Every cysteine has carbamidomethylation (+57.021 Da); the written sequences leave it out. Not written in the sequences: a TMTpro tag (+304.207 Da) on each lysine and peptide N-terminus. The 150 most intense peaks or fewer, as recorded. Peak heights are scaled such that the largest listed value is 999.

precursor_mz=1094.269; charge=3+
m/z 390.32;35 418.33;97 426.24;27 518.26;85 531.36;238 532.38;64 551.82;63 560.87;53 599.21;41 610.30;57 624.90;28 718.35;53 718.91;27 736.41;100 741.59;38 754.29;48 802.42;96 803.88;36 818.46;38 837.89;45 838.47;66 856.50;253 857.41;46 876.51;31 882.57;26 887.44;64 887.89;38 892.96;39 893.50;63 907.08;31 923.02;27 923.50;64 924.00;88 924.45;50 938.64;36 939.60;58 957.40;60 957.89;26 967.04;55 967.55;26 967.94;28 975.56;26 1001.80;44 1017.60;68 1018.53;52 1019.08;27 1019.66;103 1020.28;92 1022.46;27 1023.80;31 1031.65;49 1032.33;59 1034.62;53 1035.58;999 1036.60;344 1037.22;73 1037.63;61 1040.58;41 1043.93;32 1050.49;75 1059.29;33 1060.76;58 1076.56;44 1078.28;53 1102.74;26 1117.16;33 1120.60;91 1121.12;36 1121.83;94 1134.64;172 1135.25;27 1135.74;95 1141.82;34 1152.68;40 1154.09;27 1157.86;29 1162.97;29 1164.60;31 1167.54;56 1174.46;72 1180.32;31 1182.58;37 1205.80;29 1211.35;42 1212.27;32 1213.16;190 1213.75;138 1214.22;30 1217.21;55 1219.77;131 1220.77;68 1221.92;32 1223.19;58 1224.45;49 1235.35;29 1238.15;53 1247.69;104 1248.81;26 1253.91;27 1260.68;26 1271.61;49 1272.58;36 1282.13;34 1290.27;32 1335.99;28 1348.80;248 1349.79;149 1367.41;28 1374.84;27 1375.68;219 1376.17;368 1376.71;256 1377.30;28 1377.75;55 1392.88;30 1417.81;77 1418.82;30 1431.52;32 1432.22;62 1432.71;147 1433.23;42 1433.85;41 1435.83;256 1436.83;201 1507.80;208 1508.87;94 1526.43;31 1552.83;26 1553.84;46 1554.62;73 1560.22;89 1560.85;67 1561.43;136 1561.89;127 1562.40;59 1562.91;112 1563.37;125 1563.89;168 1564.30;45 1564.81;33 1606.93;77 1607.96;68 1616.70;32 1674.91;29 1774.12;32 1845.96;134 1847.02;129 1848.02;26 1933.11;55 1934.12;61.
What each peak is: y3 at 736.41, y6 at 1035.58, y6^2+ at 518.26, y7 at 1134.64, y8 at 1247.69, y9 at 1376.71, y10 at 1507.80, y11 at 1606.93, y14 at 1845.96, y14^2+ at 924.00, y15 at 1933.11, y15^2+ at 967.04, y16^2+ at 1031.65, y19^2+ at 1213.16, y22^2+ at 1376.17, y23^2+ at 1432.71, b1 at 418.33, b2 at 531.36, b4 at 741.59, b5 at 856.50, b7 at 1120.60, b8 at 1219.77, b9 at 1348.80, b10 at 1435.83, b12^2+ at 802.42, b13 at 1674.91, b23^2+ at 1553.84, b6-H2O at 939.60, b10-H2O at 1417.81, a1 at 390.32, b2 M+1 at 532.38, b5 M+1 at 857.41, y6 M+1 at 1036.60, b8 M+1 at 1220.77, y8 M+1 at 1248.81, b9 M+1 at 1349.79, b10-H2O M+1 at 1418.82, b10 M+1 at 1436.83, y10 M+1 at 1508.87, y11 M+1 at 1607.96, y14 M+1 at 1847.02, y15 M+1 at 1934.12
Ranking:
  LLPLDTYVESPAAVMELVPSDKER	99%
PTMs: only the fixed ones
Theoretical neutral mass: 3279.7922 Da
Bond coverage: 17 of 23
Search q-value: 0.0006
Measured neutral mass: 3279.785 Da
Order taken from the database: P3-L4, T6-Y7, P11-A12, P19-D21, K22-E23

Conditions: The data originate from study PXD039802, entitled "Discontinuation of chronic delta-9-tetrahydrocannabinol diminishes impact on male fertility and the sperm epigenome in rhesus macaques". Material from Macaca mulatta was analysed. Experimental condition: run type: fraction series; material: seminal fluid; mixed conditions: pre-THC, moderate THC, heavy THC and post-discontinuation samples plus pooled reference. The proteins had been digested by trypsin. Which instrument? Orbitrap Fusion. Fragments were measured at unit resolution, so match them within 0.5 m/z.